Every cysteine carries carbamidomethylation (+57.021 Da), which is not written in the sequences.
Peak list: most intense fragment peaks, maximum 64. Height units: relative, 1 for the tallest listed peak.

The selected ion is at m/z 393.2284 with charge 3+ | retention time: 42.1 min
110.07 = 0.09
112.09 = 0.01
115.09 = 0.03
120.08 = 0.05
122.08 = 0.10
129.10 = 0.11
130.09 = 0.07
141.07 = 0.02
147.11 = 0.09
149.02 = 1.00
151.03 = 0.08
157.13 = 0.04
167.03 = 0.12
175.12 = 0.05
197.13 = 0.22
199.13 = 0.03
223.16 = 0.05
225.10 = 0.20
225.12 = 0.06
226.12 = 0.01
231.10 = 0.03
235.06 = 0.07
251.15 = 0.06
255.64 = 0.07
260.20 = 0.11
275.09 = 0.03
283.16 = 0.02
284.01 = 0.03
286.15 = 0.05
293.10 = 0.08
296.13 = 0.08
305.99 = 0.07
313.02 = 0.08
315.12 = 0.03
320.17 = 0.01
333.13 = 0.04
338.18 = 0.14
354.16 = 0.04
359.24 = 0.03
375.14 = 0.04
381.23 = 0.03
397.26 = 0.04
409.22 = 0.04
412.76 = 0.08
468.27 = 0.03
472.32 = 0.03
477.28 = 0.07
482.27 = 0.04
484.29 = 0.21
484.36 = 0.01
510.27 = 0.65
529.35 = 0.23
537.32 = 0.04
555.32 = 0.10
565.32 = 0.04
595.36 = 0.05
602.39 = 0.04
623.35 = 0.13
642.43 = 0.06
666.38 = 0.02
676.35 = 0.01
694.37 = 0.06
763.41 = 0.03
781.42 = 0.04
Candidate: (-17.03)-QLERLASHIK (0.99)
Mods: cyclisation to pyroglutamate on the N-terminus | Share of listed intensity explained: 47% | Bonds covered: 8 of 9
Annotated peaks:
m/z 110.07: H immonium
m/z 112.09: R-NH3 immonium
m/z 129.10: y1-H2O
m/z 130.09: y1-NH3
m/z 147.11: y1
m/z 197.13: a2
m/z 199.13: y3++
m/z 225.12: b2
m/z 255.64: b4++
m/z 260.20: y2
m/z 296.13: int. ASH
m/z 320.17: int. SHI-H2O
m/z 338.18: int. SHI
m/z 354.16: b3
m/z 397.26: y3
m/z 409.22: int. LASH
m/z 412.76: y7++
m/z 468.27: y8-H2O++
m/z 477.28: y8++
m/z 482.27: a4
m/z 484.29: y4
m/z 510.27: b4
m/z 537.32: y5-H2O
m/z 555.32: y5
m/z 595.36: a5
m/z 623.35: b5
m/z 763.41: b7-H2O
m/z 781.42: b7

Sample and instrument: Taxonomy: Homo sapiens. Precursor fragmentation: HCD.